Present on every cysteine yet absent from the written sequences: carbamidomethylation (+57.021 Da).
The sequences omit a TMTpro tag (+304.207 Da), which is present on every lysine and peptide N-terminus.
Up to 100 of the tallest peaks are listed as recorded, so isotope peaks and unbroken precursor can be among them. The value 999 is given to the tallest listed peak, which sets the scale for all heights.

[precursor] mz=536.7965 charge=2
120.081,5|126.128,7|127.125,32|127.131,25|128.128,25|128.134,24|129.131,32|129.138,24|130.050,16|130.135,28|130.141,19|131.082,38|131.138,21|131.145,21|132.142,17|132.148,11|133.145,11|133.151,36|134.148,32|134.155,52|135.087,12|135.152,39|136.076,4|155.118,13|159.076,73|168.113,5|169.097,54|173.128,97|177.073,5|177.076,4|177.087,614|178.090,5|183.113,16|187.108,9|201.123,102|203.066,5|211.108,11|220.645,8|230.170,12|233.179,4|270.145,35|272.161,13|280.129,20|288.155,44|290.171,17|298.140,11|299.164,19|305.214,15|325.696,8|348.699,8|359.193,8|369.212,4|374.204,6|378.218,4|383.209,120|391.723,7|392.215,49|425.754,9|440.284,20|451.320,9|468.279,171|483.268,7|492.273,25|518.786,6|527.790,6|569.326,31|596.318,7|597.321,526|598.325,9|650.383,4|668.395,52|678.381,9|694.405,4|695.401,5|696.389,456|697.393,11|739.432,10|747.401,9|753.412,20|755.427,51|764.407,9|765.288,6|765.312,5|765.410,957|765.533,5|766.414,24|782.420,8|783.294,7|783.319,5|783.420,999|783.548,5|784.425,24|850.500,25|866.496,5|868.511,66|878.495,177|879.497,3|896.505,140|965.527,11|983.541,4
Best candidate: YEVSISA (near certain, 98%)
Precursor error: +1.1 ppm
Backbone bonds with an ion: 6 of 6
Order not shown by the fragments: none
Explained peaks:
reporter 126.13
reporter 127.13
reporter 127.13
reporter 128.13
reporter 128.13
reporter 129.13
reporter 129.14
reporter 130.14
reporter 130.14
reporter 131.14
reporter 131.15
reporter 132.14
reporter 132.15
reporter 133.15
reporter 133.15
reporter 134.15
reporter 134.16
reporter 135.15
immonium Y 136.08
y2-H2O 159.08
VS-H2O internal 169.10
SI-CO internal 173.13
y2 177.09
y2 isotope 178.09
SI-H2O internal 183.11
VS internal 187.11
SI internal 201.12
SIS-H2O internal 270.15
y3-H2O 272.16
SIS internal 288.16
y3 290.17
cleaved tag 305.21
y4-H2O 359.19
a1 440.28
b1 468.28
prec-H2O++ 527.79
a2 569.33
b2 597.32
b2 isotope 598.33
a3 668.40
b3-H2O 678.38
b3 696.39
b3 isotope 697.39
a4 755.43
b4-H2O 765.41
b4-H2O isotope 766.41
b4 783.42
b4 isotope 784.43
a5 868.51
b5-H2O 878.50
b5-H2O isotope 879.50
b5 896.51
b6-H2O 965.53
b6 983.54

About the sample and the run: Organism(s): Mus musculus. The sample: extract: streptavidin-enriched biotinylated proteins; fraction: fraction 3. The digest was prepared with trypsin. Ion dissociation was performed by HCD.